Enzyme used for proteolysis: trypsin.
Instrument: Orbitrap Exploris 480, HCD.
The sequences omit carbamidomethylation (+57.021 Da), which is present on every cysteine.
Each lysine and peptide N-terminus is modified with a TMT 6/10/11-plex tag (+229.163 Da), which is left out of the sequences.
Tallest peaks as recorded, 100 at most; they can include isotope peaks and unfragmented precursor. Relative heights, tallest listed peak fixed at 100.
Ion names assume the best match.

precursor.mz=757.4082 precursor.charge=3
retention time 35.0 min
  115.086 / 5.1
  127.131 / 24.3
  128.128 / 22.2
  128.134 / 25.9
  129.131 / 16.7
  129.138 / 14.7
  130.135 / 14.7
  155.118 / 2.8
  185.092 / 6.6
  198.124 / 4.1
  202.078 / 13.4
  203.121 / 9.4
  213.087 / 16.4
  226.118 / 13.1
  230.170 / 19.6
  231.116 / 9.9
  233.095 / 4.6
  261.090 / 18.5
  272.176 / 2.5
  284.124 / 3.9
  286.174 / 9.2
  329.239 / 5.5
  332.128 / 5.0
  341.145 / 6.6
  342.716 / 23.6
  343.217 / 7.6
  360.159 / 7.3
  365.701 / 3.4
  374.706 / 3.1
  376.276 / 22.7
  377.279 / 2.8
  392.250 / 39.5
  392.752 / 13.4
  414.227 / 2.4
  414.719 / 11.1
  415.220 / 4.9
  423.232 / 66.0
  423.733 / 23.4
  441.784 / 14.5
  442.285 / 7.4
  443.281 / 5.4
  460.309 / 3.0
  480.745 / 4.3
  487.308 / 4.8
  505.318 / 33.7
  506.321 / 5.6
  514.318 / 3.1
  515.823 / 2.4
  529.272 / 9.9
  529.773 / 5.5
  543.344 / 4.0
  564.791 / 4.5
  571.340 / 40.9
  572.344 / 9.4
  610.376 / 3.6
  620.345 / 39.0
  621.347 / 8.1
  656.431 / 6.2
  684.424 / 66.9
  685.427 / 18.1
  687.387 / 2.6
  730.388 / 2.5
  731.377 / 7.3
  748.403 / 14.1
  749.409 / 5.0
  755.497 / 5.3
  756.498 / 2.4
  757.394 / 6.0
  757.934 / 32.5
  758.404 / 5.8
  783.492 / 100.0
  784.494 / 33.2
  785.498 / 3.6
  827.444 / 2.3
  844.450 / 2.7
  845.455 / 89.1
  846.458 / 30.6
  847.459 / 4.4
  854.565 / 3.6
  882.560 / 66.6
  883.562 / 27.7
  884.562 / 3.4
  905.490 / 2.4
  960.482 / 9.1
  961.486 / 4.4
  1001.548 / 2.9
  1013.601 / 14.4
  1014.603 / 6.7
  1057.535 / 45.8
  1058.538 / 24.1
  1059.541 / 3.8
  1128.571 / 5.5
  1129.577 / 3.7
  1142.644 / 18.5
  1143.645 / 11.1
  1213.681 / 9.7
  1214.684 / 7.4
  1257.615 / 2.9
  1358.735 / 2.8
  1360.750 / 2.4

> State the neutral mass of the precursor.
2269.203 Da, i.e. (m/z − 1.00728) × 3.

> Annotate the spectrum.
376.276 -> y1, 505.318 -> y2, 620.345 -> y3, 748.403 -> y4, 374.706 -> y4 2+, 845.455 -> y5, 423.232 -> y5 2+, 960.482 -> y6, 480.745 -> y6 2+, 1057.535 -> y7, 529.272 -> y7 2+, 1128.571 -> y8, 564.791 -> y8 2+, 1257.615 -> y9, 329.239 -> b1, 443.281 -> b2, 571.340 -> b3, 684.424 -> b4, 783.492 -> b5, 882.560 -> b6, 1013.601 -> b7, 1142.644 -> b8, 1213.681 -> b9, 487.308 -> y2-H2O, 730.388 -> y4-H2O, 731.377 -> y4-NH3, 365.701 -> y4-H2O 2+, 827.444 -> y5-H2O, 414.227 -> y5-H2O 2+, 414.719 -> y5-NH3 2+, 543.344 -> a3, 656.431 -> a4, 755.497 -> a5, 854.565 -> a6, 185.092 -> internal-PD-CO, 198.124 -> internal-PQ-CO, 203.121 -> internal-VM-CO, 213.087 -> internal-PD, 226.118 -> internal-PQ, 231.116 -> internal-VM, 233.095 -> internal-ME-CO, 261.090 -> internal-ME, 284.124 -> internal-APD, 332.128 -> internal-MEA, 341.145 -> internal-DPQ, 360.159 -> internal-VME, 230.170 -> tag ion, 127.131 -> reporter ion, 128.128 -> reporter ion, 128.134 -> reporter ion, 129.131 -> reporter ion, 129.138 -> reporter ion, 130.135 -> reporter ion, 377.279 -> y1 isotope, 415.220 -> y5-NH3 2+ isotope, 423.733 -> y5 2+ isotope, 506.321 -> y2 isotope, 529.773 -> y7 2+ isotope, 572.344 -> b3 isotope, 621.347 -> y3 isotope, 685.427 -> b4 isotope, 749.409 -> y4 isotope, 756.498 -> a5 isotope, 784.494 -> b5 isotope, 785.498 -> b5 2nd isotope, 846.458 -> y5 isotope, 847.459 -> y5 2nd isotope, 883.562 -> b6 isotope, 884.562 -> b6 2nd isotope, 961.486 -> y6 isotope, 1014.603 -> b7 isotope, 1058.538 -> y7 isotope, 1059.541 -> y7 2nd isotope, 1129.577 -> y8 isotope, 1143.645 -> b8 isotope, 1214.684 -> b9 isotope

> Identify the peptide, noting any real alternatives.
VNQLVVMEAPDPQDEK
Reliability: 99%

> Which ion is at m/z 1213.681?
The signal at m/z 1213.681 corresponds to b9, namely the first 9 residues (VNQLVVMEA), charge 1+.

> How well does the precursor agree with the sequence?
We calculate m/z 757.4083, so the error is -0.1 ppm.

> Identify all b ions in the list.
b1, b2, b3, b4, b5, b6, b7, b8 and b9.

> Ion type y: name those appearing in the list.
y1, y2, y3, y4, y5, y6, y7, y8 and y9.